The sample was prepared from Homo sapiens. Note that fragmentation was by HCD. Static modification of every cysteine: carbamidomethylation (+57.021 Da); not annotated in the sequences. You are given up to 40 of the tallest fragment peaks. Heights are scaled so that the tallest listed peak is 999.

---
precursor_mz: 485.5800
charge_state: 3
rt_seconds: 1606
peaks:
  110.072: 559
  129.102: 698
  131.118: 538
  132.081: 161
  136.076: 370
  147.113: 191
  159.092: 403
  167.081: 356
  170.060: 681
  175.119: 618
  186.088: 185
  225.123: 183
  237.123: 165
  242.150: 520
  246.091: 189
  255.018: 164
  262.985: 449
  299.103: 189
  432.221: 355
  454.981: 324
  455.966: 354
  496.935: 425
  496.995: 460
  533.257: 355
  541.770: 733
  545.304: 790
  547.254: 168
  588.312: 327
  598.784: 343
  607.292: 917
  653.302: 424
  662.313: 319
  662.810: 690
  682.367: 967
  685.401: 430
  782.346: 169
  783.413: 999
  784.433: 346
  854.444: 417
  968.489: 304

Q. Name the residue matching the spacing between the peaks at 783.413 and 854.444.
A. That is a gap of 71.031, so it matches alanine (A) (residue mass 71.037).

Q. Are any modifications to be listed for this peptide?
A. No, there is none to report.

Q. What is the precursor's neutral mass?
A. The calculation (m/z − 1.00728) × 3 returns 1453.718 Da.

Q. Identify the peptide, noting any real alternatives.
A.
1. IQMNNATHLQER	very strong

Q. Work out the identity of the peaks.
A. y1 at 175.119, y3 at 432.221, y4 at 545.304, y5 at 682.367, y6 at 783.413, y7 at 854.444, y8 at 968.489, y9^2+ at 541.770, y10^2+ at 607.292, b2 at 242.150, y9-NH3^2+ at 533.257, y10-NH3^2+ at 598.784, y11-H2O^2+ at 662.313, y11-NH3^2+ at 662.810, b2-NH3 at 225.123, int. NA at 186.088, int. MN at 246.091, Imm-H at 110.072

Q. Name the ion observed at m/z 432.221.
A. The peak at m/z 432.221 comes from y3, that is, the last 3 residues (QER), charge 1+.

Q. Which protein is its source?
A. Gamma-aminobutyric acid receptor subunit gamma-2 (GABRG2, P18507), residues 397 to 408.